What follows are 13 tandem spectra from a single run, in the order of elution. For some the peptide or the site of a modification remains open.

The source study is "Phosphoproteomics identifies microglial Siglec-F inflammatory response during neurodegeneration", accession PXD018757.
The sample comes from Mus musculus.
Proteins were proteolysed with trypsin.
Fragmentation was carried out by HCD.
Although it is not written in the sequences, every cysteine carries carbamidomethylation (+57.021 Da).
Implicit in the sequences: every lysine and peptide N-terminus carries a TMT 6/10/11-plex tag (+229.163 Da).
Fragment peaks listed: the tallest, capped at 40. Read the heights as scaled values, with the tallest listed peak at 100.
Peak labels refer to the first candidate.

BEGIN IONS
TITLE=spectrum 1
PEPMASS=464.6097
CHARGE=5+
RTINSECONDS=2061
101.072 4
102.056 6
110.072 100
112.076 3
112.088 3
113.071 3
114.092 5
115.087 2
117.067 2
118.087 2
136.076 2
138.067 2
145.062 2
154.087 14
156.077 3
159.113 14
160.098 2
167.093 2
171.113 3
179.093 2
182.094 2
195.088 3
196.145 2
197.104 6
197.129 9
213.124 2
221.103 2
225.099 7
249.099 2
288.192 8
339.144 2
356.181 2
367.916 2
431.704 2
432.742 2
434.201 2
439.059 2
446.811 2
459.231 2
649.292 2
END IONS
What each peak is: nothing assigned
Assignment: none found

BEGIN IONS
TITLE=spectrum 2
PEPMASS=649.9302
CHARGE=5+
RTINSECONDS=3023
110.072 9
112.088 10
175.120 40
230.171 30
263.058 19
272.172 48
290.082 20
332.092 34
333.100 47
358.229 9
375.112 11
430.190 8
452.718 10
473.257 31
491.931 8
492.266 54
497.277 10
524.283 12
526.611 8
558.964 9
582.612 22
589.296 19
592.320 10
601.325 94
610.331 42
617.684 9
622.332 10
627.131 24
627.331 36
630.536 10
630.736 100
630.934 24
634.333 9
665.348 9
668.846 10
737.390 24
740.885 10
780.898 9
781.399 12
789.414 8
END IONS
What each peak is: nothing assigned
Assignment: no reliable match

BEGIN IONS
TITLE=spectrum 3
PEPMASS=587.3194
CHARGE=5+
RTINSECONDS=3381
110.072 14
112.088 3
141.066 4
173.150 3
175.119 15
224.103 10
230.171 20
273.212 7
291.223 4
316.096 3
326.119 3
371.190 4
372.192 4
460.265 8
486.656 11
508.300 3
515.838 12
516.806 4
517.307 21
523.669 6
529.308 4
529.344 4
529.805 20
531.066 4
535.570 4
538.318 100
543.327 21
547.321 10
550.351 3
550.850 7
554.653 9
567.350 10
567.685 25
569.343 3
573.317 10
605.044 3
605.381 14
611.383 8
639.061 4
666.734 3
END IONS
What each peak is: nothing assigned
Assignment: unknown

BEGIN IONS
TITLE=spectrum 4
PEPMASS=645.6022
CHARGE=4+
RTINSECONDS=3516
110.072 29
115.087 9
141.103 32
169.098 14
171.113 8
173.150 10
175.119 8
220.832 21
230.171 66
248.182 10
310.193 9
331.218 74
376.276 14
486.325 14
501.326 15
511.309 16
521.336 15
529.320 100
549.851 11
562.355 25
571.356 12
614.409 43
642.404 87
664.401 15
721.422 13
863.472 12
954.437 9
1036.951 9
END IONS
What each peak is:
Imm-H: 110.07
internal PA-CO: 141.10
internal PA: 169.10
cleaved tag: 230.17
b_1: 331.22
y_1: 376.28
y_4++: 486.33
a_3: 501.33
b_3-H2O: 511.31
b_3: 529.32
y_6-H3PO4++: 571.36
a_4: 614.41
b_4: 642.40
Assignment: TPTLPASGSNGQTS[Phospho]THKK (0.35); alternatively TPTLPASGSNGQT[Phospho]STHKK (0.20); alternatively TPTLPAS[Phospho]GSNGQTSTHKK (0.15); alternatively TPTLPASGS[Phospho]NGQTSTHKK (0.10)
Positional isomers that this scan does not fully resolve.
Protein: Opioid growth factor receptor-like protein 1 (Ogfrl1, Q8VE52)
Species: Mus musculus

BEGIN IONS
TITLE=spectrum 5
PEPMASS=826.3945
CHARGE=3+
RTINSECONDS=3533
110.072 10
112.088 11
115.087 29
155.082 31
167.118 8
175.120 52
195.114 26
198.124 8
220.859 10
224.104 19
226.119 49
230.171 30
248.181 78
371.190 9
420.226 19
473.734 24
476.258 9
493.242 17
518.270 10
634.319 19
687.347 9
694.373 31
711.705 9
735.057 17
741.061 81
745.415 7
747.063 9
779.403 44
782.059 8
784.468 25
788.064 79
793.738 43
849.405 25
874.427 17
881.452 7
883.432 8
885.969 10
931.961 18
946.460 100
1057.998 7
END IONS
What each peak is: nothing assigned
Assignment: unassigned

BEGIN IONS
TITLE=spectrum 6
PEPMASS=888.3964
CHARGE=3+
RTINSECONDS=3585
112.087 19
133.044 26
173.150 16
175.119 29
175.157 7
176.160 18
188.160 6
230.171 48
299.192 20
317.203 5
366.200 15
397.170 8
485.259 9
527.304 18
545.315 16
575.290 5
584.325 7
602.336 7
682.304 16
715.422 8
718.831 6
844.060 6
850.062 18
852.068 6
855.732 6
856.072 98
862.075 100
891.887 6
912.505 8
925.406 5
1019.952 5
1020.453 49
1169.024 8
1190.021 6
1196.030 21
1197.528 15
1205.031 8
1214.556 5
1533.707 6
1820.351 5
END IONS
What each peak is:
Imm-R-NH3: 112.09
Imm-C(cam): 133.04
y_1: 175.12
cleaved tag: 230.17
y_8++: 366.20
b_1: 397.17
y_5-NH3: 485.26
b_3-H3PO4: 527.30
b_4-H3PO4: 584.33
b_4: 682.30
y_17++: 718.83
precursor-H3PO4+++: 855.73
b_8-H3PO4: 912.51
y_24++: 1019.95
Assignment: S[Phospho]LDGLSGACGGGGSSSSGETGAGGGRR (0.60); alternatively SLDGLS[Phospho]GACGGGGSSSSGETGAGGGRR (0.30)
Positional isomers that this scan does not fully resolve.
Protein: BLOC-1-related complex subunit 6 (Borcs6, Q9D6W8)
Species: Mus musculus

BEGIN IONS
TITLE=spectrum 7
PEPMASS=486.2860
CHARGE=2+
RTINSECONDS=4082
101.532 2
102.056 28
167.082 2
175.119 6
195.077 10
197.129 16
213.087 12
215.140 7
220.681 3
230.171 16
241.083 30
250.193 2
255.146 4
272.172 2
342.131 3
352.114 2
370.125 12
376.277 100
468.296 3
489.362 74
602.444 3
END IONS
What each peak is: nothing assigned
Assignment: no reliable match

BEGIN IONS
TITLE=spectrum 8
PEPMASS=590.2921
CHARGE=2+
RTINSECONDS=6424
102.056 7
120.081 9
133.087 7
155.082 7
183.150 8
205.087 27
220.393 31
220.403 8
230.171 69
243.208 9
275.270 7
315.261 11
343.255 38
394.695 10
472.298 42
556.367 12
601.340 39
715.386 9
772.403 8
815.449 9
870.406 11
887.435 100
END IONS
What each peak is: nothing assigned
Assignment: no peptide assigned

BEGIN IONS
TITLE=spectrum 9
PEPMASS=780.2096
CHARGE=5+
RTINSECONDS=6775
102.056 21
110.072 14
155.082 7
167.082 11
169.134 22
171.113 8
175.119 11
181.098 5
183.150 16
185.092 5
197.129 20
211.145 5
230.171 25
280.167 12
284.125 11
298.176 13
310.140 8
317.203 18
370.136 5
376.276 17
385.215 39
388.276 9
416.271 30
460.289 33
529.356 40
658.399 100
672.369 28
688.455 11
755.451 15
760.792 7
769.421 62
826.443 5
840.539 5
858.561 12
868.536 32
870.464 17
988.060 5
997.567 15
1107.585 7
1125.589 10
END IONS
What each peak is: nothing assigned
Assignment: unassigned

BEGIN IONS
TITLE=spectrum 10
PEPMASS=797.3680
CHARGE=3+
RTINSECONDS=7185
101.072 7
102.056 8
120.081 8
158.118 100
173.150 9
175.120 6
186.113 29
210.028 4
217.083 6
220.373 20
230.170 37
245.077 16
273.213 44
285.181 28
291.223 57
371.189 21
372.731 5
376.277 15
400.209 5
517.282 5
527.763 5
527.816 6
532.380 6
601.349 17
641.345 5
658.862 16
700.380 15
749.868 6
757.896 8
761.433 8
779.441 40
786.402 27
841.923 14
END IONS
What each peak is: nothing assigned
Assignment: unknown

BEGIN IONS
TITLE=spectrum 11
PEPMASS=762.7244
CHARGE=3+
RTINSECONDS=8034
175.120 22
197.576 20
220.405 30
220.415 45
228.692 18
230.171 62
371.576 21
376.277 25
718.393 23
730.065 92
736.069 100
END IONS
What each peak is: nothing assigned
Assignment: no confident match

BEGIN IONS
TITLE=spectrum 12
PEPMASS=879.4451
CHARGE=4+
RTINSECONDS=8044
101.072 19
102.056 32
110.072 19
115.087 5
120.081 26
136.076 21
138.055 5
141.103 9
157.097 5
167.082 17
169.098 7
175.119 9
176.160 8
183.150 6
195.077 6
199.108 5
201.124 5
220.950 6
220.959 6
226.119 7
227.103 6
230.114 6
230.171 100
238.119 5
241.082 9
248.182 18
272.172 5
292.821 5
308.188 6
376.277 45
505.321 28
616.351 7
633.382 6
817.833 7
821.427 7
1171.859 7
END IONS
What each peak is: nothing assigned
Assignment: not identified

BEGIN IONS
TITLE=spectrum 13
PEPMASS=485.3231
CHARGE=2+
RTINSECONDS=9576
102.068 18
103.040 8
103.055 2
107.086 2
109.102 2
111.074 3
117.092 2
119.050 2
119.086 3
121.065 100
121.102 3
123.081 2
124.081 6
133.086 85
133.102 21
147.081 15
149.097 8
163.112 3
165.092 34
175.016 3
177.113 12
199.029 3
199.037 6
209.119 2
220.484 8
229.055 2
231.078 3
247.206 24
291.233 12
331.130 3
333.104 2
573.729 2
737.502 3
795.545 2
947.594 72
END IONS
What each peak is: nothing assigned
Assignment: unidentified